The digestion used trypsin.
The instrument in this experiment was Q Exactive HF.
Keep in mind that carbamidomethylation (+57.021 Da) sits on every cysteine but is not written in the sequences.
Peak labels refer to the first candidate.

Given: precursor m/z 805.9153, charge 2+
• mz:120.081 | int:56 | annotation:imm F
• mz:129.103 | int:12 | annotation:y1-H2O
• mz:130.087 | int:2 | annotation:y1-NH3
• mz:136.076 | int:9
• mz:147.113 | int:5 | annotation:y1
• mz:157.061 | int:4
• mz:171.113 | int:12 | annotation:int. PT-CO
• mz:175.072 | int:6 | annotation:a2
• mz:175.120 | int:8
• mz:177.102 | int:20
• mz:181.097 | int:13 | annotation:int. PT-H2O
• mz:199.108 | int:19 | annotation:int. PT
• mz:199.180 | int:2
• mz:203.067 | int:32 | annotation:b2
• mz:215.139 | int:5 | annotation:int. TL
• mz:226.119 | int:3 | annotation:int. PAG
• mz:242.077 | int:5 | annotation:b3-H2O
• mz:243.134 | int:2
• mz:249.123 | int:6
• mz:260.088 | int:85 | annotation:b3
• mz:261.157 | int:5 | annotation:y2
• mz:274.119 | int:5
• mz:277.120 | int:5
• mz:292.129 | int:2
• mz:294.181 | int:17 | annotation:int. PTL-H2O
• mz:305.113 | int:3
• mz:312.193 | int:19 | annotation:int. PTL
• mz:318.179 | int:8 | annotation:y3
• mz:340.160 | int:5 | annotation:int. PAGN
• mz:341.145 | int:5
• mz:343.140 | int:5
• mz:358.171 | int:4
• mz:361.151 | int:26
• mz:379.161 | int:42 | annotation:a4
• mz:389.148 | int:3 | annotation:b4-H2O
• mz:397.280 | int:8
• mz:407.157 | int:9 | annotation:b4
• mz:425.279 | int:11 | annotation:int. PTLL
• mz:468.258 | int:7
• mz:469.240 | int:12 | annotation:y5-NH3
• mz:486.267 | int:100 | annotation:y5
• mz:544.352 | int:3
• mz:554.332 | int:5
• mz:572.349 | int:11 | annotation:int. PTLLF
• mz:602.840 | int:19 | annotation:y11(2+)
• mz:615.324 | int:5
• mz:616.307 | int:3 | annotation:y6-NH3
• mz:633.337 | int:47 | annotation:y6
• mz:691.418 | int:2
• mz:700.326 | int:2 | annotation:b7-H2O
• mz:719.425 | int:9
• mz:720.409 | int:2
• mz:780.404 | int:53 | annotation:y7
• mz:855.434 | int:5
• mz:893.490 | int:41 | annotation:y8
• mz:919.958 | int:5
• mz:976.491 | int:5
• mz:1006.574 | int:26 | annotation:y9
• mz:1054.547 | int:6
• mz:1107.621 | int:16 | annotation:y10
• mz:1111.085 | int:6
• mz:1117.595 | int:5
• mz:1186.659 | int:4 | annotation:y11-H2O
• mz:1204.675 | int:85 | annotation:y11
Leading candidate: SDGFPTLLFFPAGNK
Match confidence: 0.99
Not ruled out: n/a
PTMs: none
Theoretical neutral mass: 1609.8140 Da
Bond coverage: 12 of 14
Precursor neutral mass: 1609.816 Da
Order taken from the database: S1-D2, P11-A12